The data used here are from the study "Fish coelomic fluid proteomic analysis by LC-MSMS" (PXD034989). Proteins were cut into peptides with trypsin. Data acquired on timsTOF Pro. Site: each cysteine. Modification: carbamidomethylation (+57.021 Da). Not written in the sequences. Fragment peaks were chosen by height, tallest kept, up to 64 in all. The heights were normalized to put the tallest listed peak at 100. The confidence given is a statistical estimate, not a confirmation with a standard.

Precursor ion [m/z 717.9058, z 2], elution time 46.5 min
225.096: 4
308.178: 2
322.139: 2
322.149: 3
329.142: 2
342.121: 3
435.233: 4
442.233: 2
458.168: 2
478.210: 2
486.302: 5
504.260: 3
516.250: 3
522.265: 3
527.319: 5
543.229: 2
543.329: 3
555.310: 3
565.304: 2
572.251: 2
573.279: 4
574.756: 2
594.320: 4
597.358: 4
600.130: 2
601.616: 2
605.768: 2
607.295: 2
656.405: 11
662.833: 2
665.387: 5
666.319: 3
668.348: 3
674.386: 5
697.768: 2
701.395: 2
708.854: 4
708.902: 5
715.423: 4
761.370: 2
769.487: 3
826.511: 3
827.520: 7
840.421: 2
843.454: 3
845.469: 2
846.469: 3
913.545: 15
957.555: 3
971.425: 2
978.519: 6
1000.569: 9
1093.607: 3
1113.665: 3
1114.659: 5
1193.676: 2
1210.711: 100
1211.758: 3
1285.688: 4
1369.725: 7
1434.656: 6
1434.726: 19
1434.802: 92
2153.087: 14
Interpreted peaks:
ion	m/z
b2	225.096
b3	322.149
b4	435.233
y4	486.302
b5-18	504.260
b5	522.265
y5	543.329
PLSSGL internal	555.310
b12-18(2+)	565.304
y6	656.405
y13-18(2+)	665.387
b7	666.319
y13(2+)	674.386
p-18(2+)	708.902
y7	769.487
y8	826.511
y9	913.545
y10	1000.569
y11	1113.665
y12-17	1193.676
y12	1210.711
p	1434.802
Suggested sequence: SHPLSSGLLGPTLR, almost certain
Molecular formula: C63H107N19O19
Calculated monoisotopic mass: 1433.7991 Da
Precursor mass error: -1.4 ppm
Order taken from the database: P11-R14